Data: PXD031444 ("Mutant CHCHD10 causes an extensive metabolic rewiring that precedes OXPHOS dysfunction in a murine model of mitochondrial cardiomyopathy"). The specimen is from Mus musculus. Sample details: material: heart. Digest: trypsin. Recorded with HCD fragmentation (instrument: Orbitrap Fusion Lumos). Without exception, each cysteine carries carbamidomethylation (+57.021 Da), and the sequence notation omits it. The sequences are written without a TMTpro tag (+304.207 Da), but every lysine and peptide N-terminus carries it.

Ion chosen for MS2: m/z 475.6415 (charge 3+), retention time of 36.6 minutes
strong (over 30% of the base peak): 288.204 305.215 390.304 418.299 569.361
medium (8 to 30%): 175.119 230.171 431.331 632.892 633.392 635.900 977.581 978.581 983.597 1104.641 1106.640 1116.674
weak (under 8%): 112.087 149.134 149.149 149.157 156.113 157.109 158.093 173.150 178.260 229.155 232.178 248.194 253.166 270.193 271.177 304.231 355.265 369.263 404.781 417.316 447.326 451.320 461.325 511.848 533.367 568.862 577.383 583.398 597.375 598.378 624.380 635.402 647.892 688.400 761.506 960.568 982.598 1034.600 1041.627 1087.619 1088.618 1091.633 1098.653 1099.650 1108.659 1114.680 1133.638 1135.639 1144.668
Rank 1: KALTDLR
Probability: 98%
Other contenders: none
Elemental formula: C51[13C]14H115N13[15N]4O17
Cleavages seen: 6 of 6
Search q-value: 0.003
Measured neutral mass: 1423.903 Da
Order taken from the database: none
Peak annotations: immonium R-NH3 (112.09) | y1-H2O+ (157.11) | y1-NH3+ (158.09) | y1+ (175.12) | y2-H2O+ (270.19) | y2-NH3+ (271.18) | y2+ (288.20) | tag ion (305.22) | b1++ (369.26) | b2++ (404.78) | b3++ (461.33) | b4++ (511.85) | b5++ (569.36) | y6+ (688.40)